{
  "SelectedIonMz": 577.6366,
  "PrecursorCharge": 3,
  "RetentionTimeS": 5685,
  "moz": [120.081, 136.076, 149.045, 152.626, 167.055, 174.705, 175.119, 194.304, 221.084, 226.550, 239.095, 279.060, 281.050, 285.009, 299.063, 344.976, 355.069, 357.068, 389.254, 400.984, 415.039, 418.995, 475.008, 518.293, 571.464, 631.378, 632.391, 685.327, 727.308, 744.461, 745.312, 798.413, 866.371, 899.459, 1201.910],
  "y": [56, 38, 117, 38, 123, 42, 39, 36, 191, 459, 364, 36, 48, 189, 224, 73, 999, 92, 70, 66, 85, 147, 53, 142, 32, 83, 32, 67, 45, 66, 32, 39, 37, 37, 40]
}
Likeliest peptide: EGDEKWLELIETLR [90%]
Molecular formula: C77H123N19O26
Error: -0.4 ppm
Cleavages seen: 6 of 13
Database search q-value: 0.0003
Annotated peaks: y4 at 518.293, y5 at 631.378, y3 at 389.254, y6 at 744.461, b6-H2O at 727.308, y1 at 175.119, b6 at 745.312

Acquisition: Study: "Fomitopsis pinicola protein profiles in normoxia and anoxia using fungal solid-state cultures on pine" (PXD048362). The sample comes from Fomitopsis pinicola. For digestion, trypsin was used. Instrument of acquisition: Orbitrap Exploris 480.